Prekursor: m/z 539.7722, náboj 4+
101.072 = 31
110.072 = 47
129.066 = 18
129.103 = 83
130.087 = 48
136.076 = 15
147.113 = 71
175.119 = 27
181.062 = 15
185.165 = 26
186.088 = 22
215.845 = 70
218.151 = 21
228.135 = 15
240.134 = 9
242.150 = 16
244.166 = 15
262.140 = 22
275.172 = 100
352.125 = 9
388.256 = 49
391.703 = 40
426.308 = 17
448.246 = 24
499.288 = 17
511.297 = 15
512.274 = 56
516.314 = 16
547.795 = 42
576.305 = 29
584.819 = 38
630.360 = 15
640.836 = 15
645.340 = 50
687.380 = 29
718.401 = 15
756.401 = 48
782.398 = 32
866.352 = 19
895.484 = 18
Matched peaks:
ion	m/z
y1	147.113
b5	645.340
b6	782.398
b6++	391.703
b7	895.484
b7++	448.246
b8++	512.274
b9++	547.795
b10++	576.305
y1-H2O	129.103
y1-NH3	130.087
b6-CH4SO	718.401
imm Q	101.072
imm H	110.072
ID: M[Oxidation]REIVHIQAGQC[Carbamidomethyl]GNQIGTK (good)
PTMs: oxidation on M1 and carbamidomethylation on C12
Precursor mass error: -1.4 ppm
Share of listed intensity explained: 46%
Bonds covered: 7 of 18
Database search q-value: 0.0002
Measured neutral mass: 2155.060 Da
Order not shown by the fragments: M1-V5, Q11-T18

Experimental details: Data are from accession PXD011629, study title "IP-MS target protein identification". Recorded for this sample: material: SDS-PAGE gel band of immunoprecipitate; treatment: immunoprecipitation with monoclonal antibody; extract: antibody pull-down, in-gel digest. Digestion was done with trypsin. The fragments were produced by HCD.